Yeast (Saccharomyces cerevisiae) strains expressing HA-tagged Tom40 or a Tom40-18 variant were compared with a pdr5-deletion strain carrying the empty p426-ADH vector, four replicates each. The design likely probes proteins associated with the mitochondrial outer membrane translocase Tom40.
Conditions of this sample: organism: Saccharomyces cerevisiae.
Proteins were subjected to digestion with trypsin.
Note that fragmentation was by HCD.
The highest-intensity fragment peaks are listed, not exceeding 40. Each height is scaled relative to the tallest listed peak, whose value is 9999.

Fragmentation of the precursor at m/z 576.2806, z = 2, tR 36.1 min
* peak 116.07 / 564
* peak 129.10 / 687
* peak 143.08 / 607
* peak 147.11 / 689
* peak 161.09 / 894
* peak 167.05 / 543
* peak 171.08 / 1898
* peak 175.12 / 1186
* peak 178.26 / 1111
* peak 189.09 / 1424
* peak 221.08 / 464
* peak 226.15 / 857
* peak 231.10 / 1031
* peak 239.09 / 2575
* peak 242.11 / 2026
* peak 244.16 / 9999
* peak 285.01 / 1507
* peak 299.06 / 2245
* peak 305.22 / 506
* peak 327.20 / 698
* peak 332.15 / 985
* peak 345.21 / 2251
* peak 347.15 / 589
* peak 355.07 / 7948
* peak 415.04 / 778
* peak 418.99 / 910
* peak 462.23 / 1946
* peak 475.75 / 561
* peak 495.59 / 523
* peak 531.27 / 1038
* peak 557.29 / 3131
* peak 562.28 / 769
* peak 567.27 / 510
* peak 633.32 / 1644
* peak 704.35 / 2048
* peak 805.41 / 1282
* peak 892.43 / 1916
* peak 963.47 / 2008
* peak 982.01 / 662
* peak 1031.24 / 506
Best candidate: STASTAAANTEK - 99%
Mods: none; Formula: C45H78N14O21; Theoretical neutral mass: 1150.5466 Da; Explained intensity: 29%; Precursor neutral mass: 1150.547 Da
Identified fragments:
m/z 147.11: y1
m/z 562.28: y5
m/z 633.32: y6
m/z 704.35: y7
m/z 805.41: y8
m/z 892.43: y9
m/z 963.47: y10
m/z 189.09: b2
m/z 347.15: b4
m/z 129.10: y1-H2O
m/z 171.08: b2-H2O
m/z 242.11: b3-H2O
m/z 161.09: a2
m/z 567.27: precursor-H2O²⁺